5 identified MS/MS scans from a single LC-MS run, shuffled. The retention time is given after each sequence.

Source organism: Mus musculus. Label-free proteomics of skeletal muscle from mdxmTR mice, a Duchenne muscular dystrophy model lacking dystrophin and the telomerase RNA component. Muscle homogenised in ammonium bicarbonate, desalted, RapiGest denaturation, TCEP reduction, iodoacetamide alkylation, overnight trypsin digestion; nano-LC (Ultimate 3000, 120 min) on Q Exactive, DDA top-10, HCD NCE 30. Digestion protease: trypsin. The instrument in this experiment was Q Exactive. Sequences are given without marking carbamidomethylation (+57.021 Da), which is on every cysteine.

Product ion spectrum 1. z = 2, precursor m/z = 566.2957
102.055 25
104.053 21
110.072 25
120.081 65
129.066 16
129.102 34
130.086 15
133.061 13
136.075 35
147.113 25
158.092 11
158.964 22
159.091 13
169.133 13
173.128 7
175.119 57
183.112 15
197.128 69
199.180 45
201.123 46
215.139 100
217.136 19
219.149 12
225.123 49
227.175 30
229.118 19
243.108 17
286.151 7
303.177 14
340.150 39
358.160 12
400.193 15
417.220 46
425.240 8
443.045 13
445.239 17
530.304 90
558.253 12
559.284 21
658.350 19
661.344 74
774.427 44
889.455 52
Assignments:
102.055 → a1
104.053 → imm(M)
158.092 → y1-NH3
175.119 → y1
201.123 → int. LD-CO
215.139 → a2
225.123 → b2-H2O
229.118 → int. LD
243.108 → int. NQ
286.151 → y2-NH3
303.177 → y2
340.150 → b3-H2O
358.160 → b3
400.193 → y3-NH3
417.220 → y3
530.304 → y4
661.344 → y5
774.427 → y6
889.455 → y7
Candidate: ELDLMINQR
How sure: 99%
Retention time: 49.2 min

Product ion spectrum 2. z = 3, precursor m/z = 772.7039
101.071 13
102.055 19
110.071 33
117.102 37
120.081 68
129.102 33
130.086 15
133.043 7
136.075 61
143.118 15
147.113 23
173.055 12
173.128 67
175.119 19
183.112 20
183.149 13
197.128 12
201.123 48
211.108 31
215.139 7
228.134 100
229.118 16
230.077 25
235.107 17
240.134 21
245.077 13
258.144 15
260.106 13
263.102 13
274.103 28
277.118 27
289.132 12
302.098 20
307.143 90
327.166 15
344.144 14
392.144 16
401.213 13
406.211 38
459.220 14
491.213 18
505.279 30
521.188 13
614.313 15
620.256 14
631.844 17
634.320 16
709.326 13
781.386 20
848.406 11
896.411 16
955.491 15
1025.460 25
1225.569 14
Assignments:
101.071 → imm(Q)
102.055 → imm(E)
120.081 → imm(F)
129.102 → y1-H2O
130.086 → y1-NH3
133.043 → imm(C(cam))
136.075 → imm(Y)
147.113 → y1
173.055 → int. GD
173.128 → int. VT-CO
183.112 → int. VT-H2O
197.128 → int. IT-H2O
201.123 → int. VT
211.108 → b2-NH3
215.139 → int. IT
228.134 → b2
229.118 → int. VE
235.107 → int. YA
240.134 → int. GVT-H2O
245.077 → int. ED
258.144 → int. GVT
260.106 → int. VC
263.102 → int. DF
274.103 → int. TGD
277.118 → int. FE
289.132 → y2-H2O
307.143 → y2
344.144 → int. VED
392.144 → int. EDF
406.211 → y3
491.213 → int. VEDF
505.279 → y4
521.188 → int. EDFE
614.313 → b6
634.320 → y5
781.386 → y6
848.406 → b8
896.411 → y7
1025.460 → y8
1225.569 → y10
Candidate: VQITGDYASGVTVEDFEVVCK
How sure: 99%
Retention time: 62.6 min

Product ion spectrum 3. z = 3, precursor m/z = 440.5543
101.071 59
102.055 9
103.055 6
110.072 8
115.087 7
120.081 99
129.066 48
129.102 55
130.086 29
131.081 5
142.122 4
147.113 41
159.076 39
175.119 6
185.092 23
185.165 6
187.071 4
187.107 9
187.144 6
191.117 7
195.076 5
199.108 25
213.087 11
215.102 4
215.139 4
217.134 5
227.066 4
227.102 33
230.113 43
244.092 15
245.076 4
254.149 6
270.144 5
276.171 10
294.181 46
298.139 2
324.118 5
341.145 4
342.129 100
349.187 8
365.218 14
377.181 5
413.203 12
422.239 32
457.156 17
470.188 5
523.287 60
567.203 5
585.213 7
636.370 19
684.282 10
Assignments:
101.071 → a2
102.055 → imm(E)
120.081 → imm(F)
129.066 → b2
129.102 → y1-H2O
130.086 → y1-NH3
131.081 → int. TG-CO
147.113 → y1
159.076 → int. TG
185.092 → int. DP-CO
187.071 → int. AD
187.107 → int. DV-CO
187.144 → int. IT-CO
199.108 → int. PE-CO
213.087 → int. DP
215.102 → int. DV
215.139 → int. IT
227.066 → int. ED-H2O
227.102 → int. PE
230.113 → int. TGA
244.092 → b3
245.076 → int. ED
276.171 → y2-H2O
294.181 → y2
324.118 → int. DPE-H2O
341.145 → b4
342.129 → int. DPE
365.218 → y3
377.181 → int. TGAF
422.239 → y4
457.156 → int. DPED
470.188 → b5
523.287 → y5
567.203 → b6-H2O
585.213 → b6
636.370 → y6
684.282 → b7
Candidate: GADPEDVITGAFK
How sure: 99%
Retention time: 57.2 min

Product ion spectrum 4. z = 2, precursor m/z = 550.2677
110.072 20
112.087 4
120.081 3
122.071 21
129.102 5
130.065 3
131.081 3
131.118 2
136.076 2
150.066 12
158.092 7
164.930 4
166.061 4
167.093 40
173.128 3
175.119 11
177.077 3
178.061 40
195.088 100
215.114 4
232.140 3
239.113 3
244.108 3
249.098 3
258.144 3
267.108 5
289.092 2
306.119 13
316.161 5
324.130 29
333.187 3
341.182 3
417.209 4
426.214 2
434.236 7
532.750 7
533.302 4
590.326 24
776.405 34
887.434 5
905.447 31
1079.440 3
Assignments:
110.072 → imm(H)
112.087 → imm(R-NH3)
158.092 → y1-NH3
167.093 → a2
175.119 → y1
177.077 → b2-H2O
195.088 → b2
215.114 → y2-NH3
232.140 → y2
239.113 → int. HE-CO
244.108 → int. WG
249.098 → int. HE-H2O
258.144 → int. GVT
267.108 → int. HE
306.119 → b3-H2O
316.161 → y3-NH3
324.130 → b3
333.187 → y3
417.209 → y4-NH3
434.236 → y4
533.302 → y5
590.326 → y6
776.405 → y7
887.434 → y8-H2O
905.447 → y8
Candidate: GHEWGVTTGR
How sure: 99%
Retention time: 25.8 min

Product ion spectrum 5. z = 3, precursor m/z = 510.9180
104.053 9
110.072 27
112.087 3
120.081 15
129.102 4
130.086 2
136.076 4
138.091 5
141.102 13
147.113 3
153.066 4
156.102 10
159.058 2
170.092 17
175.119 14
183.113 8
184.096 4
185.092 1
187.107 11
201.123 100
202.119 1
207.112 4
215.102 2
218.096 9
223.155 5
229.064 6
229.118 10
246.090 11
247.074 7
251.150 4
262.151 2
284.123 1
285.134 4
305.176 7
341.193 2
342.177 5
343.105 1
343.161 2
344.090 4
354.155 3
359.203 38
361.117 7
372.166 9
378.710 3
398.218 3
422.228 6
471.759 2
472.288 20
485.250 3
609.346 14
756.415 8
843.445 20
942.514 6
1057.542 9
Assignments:
104.053 → imm(M)
110.072 → imm(H)
112.087 → imm(R-NH3)
120.081 → imm(F)
175.119 → y1
185.092 → int. PS
187.107 → int. VS
201.123 → a2
215.102 → int. DV
218.096 → int. NM-CO
223.155 → int. HL-CO
229.118 → b2
246.090 → int. NM
247.074 → int. MD
251.150 → int. HL
262.151 → y2
285.134 → int. FH
305.176 → y5 2+
341.193 → y3-H2O
342.177 → y3-NH3
343.161 → b3
354.155 → int. SFH-H2O
359.203 → y3
361.117 → int. NMD
372.166 → int. SFH
378.710 → y6 2+
398.218 → int. FHL
422.228 → y7 2+
471.759 → y8 2+
472.288 → y4
485.250 → int. SFHL
609.346 → y5
756.415 → y6
843.445 → y7
942.514 → y8
1057.542 → y9
Candidate: DLNMDVSFHLPSR
How sure: 99%
Retention time: 56.5 min